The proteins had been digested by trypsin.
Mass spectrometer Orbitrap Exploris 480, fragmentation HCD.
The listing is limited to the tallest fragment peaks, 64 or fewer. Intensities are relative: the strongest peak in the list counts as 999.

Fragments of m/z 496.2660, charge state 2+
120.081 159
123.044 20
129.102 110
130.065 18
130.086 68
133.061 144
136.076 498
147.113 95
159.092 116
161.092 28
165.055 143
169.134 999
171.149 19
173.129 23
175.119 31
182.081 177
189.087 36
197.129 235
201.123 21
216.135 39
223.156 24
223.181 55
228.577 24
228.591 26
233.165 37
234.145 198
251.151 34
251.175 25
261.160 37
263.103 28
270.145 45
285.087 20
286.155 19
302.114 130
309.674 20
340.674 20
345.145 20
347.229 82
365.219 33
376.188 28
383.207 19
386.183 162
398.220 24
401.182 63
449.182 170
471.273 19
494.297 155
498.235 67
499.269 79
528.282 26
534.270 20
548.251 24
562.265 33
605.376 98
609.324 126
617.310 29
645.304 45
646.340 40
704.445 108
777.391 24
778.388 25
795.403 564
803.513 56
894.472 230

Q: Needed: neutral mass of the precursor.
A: 990.517 Da = 2 × (m/z − 1.00728).

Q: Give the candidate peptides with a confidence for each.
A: PVWDFLSK
Probability: 99%
Could also be: none in contention

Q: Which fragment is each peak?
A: {"120.081": "immonium F", "129.102": "y_1-H2O", "130.086": "y_1-NH3", "147.113": "y_1", "159.092": "immonium W", "169.134": "a_2", "173.129": "int(LS-CO)", "197.129": "b_2", "201.123": "int(LS)", "216.135": "y_2-H2O", "233.165": "int(FL-CO)", "234.145": "y_2", "261.160": "int(FL)", "263.103": "int(DF)", "286.155": "int(VW)", "302.114": "int(WD)", "347.229": "y_3", "376.188": "int(DFL)", "383.207": "b_3", "401.182": "int(VWD)", "449.182": "int(WDF)", "494.297": "y_4", "498.235": "b_4", "548.251": "int(VWDF)", "562.265": "int(WDFL)", "609.324": "y_5", "617.310": "a_5", "645.304": "b_5", "777.391": "y_6-H2O", "795.403": "y_6", "894.472": "y_7"}

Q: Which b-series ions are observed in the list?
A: b2, b3, b4 and b5.